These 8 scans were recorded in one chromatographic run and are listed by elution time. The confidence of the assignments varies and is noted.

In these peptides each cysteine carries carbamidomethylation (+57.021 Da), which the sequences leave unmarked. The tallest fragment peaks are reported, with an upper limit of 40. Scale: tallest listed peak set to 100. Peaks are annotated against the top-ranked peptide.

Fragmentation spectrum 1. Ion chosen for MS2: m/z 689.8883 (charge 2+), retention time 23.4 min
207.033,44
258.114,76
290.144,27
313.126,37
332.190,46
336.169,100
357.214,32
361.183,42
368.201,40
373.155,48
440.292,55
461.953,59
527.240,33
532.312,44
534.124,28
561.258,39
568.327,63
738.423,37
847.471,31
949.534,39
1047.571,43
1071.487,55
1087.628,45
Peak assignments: 332.19 y3; 532.31 y5; 847.47 b7; 1047.57 b9; 1087.63 y10
Putative IDs:
- KYTNQVLTVGQK | 90%
Modifications: none; Chemical formula: C61H103N17O19; Matched intensity: 20%; Backbone bonds with an ion: 3 of 11; Order not fixed by the main ion series: K1-Y2, T3-L7, T8-V9, G10-K12

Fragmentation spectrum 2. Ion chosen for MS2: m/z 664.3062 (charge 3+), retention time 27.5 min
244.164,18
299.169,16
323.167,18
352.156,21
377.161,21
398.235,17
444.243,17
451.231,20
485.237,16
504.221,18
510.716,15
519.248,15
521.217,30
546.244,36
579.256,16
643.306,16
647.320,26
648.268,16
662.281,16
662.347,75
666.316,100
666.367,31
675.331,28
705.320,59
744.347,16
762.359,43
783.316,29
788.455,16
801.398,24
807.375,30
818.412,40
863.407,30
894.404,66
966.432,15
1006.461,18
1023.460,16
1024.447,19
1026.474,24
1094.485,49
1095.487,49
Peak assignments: 244.16 y2; 444.24 b4; 675.33 y7; 705.32 b6; 744.35 y8-H2O; 762.36 y8; 818.41 b7; 863.41 y9; 1026.47 y10
Putative IDs:
- KSDICTIM(ox)YTSGTTGDPK | 90%
Modifications: oxidation on M8; Chemical formula: C82H135N21O32S2; Matched intensity: 24%; Backbone bonds with an ion: 8 of 17; Order not fixed by the main ion series: K1-I4, C5-T6, G12-D16, P17-K18

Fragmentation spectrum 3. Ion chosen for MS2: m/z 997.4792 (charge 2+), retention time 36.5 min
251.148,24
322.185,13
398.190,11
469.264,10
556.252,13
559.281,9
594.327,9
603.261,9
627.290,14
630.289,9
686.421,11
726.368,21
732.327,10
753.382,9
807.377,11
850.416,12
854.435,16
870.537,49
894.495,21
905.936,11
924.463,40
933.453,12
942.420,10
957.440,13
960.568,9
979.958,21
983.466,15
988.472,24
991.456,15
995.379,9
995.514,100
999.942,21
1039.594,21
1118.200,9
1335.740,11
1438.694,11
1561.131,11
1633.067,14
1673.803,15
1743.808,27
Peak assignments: 251.15 b2; 322.19 b3; 469.26 b4; 556.25 y4; 627.29 y5; 726.37 y6; 807.38 b7-H2O; 854.44 y7; 924.46 b8; 983.47 y8; 988.47 precursor-H2O++; 1438.69 b13; 1743.81 y15
Putative IDs:
- LHAFNQNVSEQVASYMR | 99%
Modifications: none; Chemical formula: C86H132N26O27S; Matched intensity: 34%; Backbone bonds with an ion: 9 of 16; Order not fixed by the main ion series: L1-H2, N5-V8, S14-R17

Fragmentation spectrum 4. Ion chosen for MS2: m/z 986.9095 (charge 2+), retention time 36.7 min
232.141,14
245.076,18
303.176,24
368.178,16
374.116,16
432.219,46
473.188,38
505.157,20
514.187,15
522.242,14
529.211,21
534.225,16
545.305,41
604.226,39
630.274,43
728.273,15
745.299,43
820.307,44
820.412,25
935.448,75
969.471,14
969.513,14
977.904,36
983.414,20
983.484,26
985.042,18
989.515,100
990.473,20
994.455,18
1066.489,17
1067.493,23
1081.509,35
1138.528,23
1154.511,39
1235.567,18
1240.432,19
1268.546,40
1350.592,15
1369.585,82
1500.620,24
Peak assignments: 232.14 y2; 245.08 internal-DE; 303.18 y3; 374.12 internal-DEE; 432.22 y4; 473.19 b4; 505.16 internal-DEEM; 545.31 y5; 604.23 b5; 820.31 b7; 820.41 y8; 935.45 y9; 977.90 precursor-H2O++; 1066.49 y10; 1240.43 b11; 1268.55 y12; 1369.59 y13; 1500.62 y14
Putative IDs:
- VDEEMTDSMDSSTLEAGR | 99%
Modifications: none; Chemical formula: C76H125N21O36S2; Matched intensity: 52%; Backbone bonds with an ion: 12 of 17; Order not fixed by the main ion series: V1-E4, S12-T13, G17-R18

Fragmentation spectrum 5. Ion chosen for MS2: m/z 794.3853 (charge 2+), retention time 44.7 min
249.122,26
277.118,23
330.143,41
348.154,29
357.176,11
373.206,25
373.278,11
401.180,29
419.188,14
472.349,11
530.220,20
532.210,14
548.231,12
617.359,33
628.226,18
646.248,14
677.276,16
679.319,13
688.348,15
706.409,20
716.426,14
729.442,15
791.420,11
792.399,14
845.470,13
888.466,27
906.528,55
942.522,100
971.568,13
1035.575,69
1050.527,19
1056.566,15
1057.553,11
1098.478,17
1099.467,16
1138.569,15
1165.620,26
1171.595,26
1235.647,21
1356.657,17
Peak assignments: 532.21 b5; 617.36 y5; 646.25 b6; 716.43 y6; 845.47 y7; 942.52 y8; 1056.57 y9; 1171.60 y10
Putative IDs:
- LGDMDNPEVSELLR | 90%
Modifications: none; Chemical formula: C66H110N18O25S; Matched intensity: 25%; Backbone bonds with an ion: 6 of 13; Species: Arabidopsis thaliana; Order not fixed by the main ion series: L1-M4, S10-R14

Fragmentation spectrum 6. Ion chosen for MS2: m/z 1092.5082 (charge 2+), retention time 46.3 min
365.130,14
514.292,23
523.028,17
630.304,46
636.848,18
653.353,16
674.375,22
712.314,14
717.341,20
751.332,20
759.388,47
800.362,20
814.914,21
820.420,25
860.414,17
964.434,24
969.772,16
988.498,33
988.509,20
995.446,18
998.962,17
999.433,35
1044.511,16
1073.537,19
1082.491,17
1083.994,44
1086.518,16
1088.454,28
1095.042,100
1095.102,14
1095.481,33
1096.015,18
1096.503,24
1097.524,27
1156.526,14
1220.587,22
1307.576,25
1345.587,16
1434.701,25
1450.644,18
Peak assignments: 365.13 b3; 717.34 y13++; 751.33 b6; 759.39 y7; 964.43 b8; 988.50 y9; 1083.99 precursor-NH3++; 1095.48 b9; 1220.59 y11; 1307.58 b11-NH3
Putative IDs:
- FCGCLLNVMTQTPSEEIGK | 90%
Modifications: only the fixed ones; Chemical formula: C92H150N24O31S3; Matched intensity: 29%; Backbone bonds with an ion: 6 of 18; Order not fixed by the main ion series: F1-G3, C4-L6, N7-V8, Q11-T12, P13-K19

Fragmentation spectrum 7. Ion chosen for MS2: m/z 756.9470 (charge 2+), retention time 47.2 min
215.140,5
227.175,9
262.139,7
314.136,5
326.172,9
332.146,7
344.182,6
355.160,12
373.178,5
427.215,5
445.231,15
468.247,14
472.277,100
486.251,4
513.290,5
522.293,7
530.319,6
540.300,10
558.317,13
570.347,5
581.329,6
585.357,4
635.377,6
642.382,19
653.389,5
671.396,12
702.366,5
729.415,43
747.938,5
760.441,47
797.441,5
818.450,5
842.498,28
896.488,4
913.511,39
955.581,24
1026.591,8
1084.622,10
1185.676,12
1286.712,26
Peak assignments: 215.14 internal-LT; 227.18 b2; 262.14 y2; 314.14 internal-TTE-H2O; 326.17 internal-PID; 332.15 internal-TTE; 344.18 internal-TEL; 445.23 internal-LTTE; 472.28 y4; 530.32 a5; 540.30 b5-H2O; 558.32 b5; 585.36 y5; 642.38 y6; 653.39 b6-H2O; 671.40 b6; 729.42 y7; 747.94 precursor-H2O++; 842.50 y8; 955.58 y9; 1084.62 y10; 1185.68 y11; 1286.71 y12
Putative IDs:
- ILTTELISGIPIDK | 99%
Modifications: none; Chemical formula: C69H121N15O22; Matched intensity: 68%; Backbone bonds with an ion: 10 of 13; Order not fixed by the main ion series: P11-I12, D13-K14

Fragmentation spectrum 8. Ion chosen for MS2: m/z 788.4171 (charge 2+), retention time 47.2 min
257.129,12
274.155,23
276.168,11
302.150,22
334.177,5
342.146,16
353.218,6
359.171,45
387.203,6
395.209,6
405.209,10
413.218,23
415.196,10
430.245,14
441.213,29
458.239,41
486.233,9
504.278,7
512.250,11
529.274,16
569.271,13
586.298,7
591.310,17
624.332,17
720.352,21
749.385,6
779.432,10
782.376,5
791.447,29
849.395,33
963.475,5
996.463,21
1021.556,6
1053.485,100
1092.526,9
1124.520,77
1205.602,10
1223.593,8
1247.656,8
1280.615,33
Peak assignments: 353.22 b4-H2O; 963.48 y8; 1092.53 y9; 1205.60 y10
Putative IDs:
- ALSVLEMEVEQISK | 60%

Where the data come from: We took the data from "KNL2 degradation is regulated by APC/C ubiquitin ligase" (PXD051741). Origin (species): Arabidopsis thaliana. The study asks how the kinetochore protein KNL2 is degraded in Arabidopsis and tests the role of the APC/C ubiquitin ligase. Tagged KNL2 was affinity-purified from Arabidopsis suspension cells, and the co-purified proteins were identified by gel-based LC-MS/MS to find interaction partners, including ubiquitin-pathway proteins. Protease: trypsin. Instrument of acquisition: maXis.